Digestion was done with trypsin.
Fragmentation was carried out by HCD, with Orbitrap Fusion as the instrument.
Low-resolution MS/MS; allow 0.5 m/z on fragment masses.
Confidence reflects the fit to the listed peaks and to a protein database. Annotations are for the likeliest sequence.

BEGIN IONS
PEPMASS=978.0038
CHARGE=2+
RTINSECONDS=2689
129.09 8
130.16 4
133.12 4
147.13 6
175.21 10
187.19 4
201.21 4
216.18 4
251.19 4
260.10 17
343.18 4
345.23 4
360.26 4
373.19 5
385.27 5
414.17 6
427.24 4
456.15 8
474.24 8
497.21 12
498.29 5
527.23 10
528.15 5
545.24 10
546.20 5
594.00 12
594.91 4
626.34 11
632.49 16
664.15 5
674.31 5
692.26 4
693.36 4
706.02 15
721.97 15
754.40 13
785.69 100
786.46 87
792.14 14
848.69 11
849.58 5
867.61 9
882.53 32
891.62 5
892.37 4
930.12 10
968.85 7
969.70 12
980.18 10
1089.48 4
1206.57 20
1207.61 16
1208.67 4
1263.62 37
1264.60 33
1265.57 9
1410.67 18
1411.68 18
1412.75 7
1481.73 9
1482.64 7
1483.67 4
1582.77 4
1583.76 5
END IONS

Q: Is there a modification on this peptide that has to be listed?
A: No modification to report.

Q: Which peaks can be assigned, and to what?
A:
mz,ion
175.21,y1
260.10,b3
343.18,y3-NH3
345.23,a4
360.26,y3
373.19,b4
456.15,b5-H2O
474.24,b5
497.21,y4
498.29,y4 isotope
527.23,b6-H2O
545.24,b6
546.20,b6 isotope
626.34,y5
632.49,y11 2+
674.31,b7-H2O
692.26,b7
706.02,y12 2+
754.40,y6
792.14,y14 2+
848.69,y15 2+
867.61,y7
1206.57,y10
1207.61,y10 isotope
1263.62,y11
1264.60,y11 isotope
1410.67,y12
1411.68,y12 isotope
1481.73,y13
1482.64,y13 isotope
1582.77,y14
1583.76,y14 isotope

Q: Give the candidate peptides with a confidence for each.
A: SGDLTAFGPELLKEHNAR
Match confidence: very high

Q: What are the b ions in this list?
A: b3, b4, b5, b6 and b7.